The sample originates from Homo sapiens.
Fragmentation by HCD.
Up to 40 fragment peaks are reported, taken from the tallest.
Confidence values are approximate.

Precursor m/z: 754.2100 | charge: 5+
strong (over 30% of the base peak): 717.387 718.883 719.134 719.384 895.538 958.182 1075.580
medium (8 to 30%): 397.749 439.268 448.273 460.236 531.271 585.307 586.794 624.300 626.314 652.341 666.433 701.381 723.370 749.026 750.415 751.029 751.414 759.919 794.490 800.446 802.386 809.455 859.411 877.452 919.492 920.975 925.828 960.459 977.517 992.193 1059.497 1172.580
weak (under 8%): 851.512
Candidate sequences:
1. SLRPLVQTPPGGSEVVPVISPM(+15.99)YQLHKPLAEGTPR | very likely
Calculated mass: 3766.0240 Da | Precursor error: -2.8 ppm | Protein's organism: Homo sapiens | Neutral mass: 3766.014 Da | Order not shown by the fragments: S1-V6, P10-V15, P17-V18, P21-R35
Identified fragments: [(877.452, "y15²⁺"), (585.307, "y15³⁺"), (920.975, "y16²⁺"), (977.517, "y17²⁺"), (1075.580, "y19²⁺"), (717.387, "y19³⁺"), (750.415, "y20³⁺"), (925.828, "y26³⁺"), (958.182, "y27³⁺"), (666.433, "b6"), (794.490, "b7"), (397.749, "b7²⁺"), (895.538, "b8"), (448.273, "b8²⁺"), (759.919, "b15²⁺"), (809.455, "b16²⁺"), (439.268, "b8-H2O²⁺"), (701.381, "b14-H2O²⁺"), (800.446, "b16-H2O²⁺")]